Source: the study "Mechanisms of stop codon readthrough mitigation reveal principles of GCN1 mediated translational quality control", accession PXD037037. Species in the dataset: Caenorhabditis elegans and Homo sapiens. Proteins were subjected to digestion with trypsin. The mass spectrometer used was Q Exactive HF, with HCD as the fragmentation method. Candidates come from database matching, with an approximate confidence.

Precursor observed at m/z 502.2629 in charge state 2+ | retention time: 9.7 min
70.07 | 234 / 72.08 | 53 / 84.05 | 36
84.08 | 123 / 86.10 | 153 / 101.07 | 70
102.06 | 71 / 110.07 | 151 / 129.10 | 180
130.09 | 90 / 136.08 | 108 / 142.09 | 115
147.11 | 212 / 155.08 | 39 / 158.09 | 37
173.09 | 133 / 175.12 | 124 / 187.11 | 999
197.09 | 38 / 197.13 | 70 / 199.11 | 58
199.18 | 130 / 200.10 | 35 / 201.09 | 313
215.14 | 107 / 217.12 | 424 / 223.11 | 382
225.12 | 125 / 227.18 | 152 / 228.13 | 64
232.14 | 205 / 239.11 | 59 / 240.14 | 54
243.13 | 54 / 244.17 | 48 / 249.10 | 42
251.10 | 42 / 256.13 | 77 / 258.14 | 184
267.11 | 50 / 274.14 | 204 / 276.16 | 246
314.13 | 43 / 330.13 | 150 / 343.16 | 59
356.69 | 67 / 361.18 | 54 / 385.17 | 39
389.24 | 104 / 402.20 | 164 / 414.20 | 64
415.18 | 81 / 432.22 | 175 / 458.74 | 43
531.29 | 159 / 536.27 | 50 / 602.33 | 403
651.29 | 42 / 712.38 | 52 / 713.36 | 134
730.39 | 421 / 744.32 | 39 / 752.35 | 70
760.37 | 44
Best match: SK[Carboxymethyl]QAVAEGR
Estimated confidence: moderate, 75%
Lower-ranked matches: other (very weak, 25%)
Annotation: 72.08 = V immonium | 84.05 = E-H2O immonium | 101.07 = Q immonium | 102.06 = E immonium | 158.09 = y1-NH3+ | 175.12 = y1+ | 232.14 = y2+ | 256.13 = b2-H2O+ | 274.14 = b2+ | 356.69 = y7-H2O++ | 361.18 = y3+ | 385.17 = b3-NH3+ | 402.20 = b3+ | 432.22 = y4+ | 458.74 = y8++ | 531.29 = y5+ | 602.33 = y6+ | 712.38 = y7-H2O+ | 713.36 = y7-NH3+ | 730.39 = y7+